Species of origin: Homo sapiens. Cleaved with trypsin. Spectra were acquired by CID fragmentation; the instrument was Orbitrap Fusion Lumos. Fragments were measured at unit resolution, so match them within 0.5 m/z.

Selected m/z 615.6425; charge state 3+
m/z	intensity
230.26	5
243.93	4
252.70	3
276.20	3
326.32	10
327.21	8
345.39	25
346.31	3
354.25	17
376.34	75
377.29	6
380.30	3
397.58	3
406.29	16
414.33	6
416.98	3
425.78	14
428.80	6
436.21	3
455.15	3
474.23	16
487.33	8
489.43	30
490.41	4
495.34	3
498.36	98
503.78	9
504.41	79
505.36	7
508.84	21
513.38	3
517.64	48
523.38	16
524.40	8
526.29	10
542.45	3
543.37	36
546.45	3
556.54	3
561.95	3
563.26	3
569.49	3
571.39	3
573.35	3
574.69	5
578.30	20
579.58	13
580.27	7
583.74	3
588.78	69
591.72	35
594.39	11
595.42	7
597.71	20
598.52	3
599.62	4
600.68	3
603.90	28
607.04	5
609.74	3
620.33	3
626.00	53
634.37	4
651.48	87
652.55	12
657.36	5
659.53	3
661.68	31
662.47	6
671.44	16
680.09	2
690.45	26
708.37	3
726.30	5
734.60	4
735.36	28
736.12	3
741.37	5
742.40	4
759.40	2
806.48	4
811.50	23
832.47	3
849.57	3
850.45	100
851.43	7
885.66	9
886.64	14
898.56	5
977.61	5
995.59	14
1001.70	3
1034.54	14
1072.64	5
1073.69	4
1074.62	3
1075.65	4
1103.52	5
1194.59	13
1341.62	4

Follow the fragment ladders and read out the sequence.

Neutral mass 1843.906 Da (precursor m/z 615.6425, 3+).

y-ion series, C-terminus onward, starting at 19.018 (water plus a proton):
y1 376.34: +357.32 = K(+229.16)
y2 504.41: +128.07 = Q
y3 651.48: +147.07 = F
y4 811.50: +160.02 = C(+57.02)
y5 898.56: +87.06 = S
y6 995.59: +97.03 = P
From: last y ion; to: whole peptide (MH+); difference: 849.32 = a gap, left open

The b-ion series, read from the N-terminus, with a start of 1.007 (one proton):
b2 414.33: +413.32 = a gap, perhaps A + L/I, or P + S, after taking off the terminal +229.16
b3 543.37: +129.04 = E
b4 690.45: +147.08 = a gap consistent with F, or M(+15.99)
b5 850.45: +160.00 = C(+57.02)
b7 1034.54: +184.09 = a gap, perhaps A + L/I, or P + S
b8 1194.59: +160.05 = C(+57.02)
b9 1341.62: +147.03 = F
Step from the final b ion to the whole peptide (MH+ - H2O): 485.28 = a gap, perhaps K(+229.16) + Q

That gives <413.32>E<147.08>C[Carbamidomethyl]PSC[Carbamidomethyl]FQK[TMT6plex]; these steps do not settle the rest.

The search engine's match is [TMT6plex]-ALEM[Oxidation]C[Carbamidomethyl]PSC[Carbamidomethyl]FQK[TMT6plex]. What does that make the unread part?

413.32 Da is [TMT6plex]-AL, whose residues add up to 413.284.
147.08 Da is M[Oxidation], whose residues add up to 147.035.
Its calculated mass is 1843.904 Da, and the precursor gives 1843.906.

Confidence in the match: 99%
Assignments: y1 = 376.34; y2 = 504.41; y3 = 651.48; y3²⁺ = 326.32; y4 = 811.50; y4²⁺ = 406.29; y5 = 898.56; y6 = 995.59; y6²⁺ = 498.36; y7²⁺ = 578.30; b2 = 414.33; b3 = 543.37; b4 = 690.45; b5 = 850.45; b5²⁺ = 425.78; b6²⁺ = 474.23; b7 = 1034.54; b7²⁺ = 517.64; b8 = 1194.59; b8²⁺ = 597.71; b9 = 1341.62; b9²⁺ = 671.44; b10²⁺ = 735.36; y2-NH3 = 487.33; y6-H2O = 977.61; y6-H2O²⁺ = 489.43; b5-H2O = 832.47; b7-H2O²⁺ = 508.84; b8-H2O²⁺ = 588.78; y1 13C = 377.29; y2 13C = 505.36; y3 13C = 652.55; b5 13C = 851.43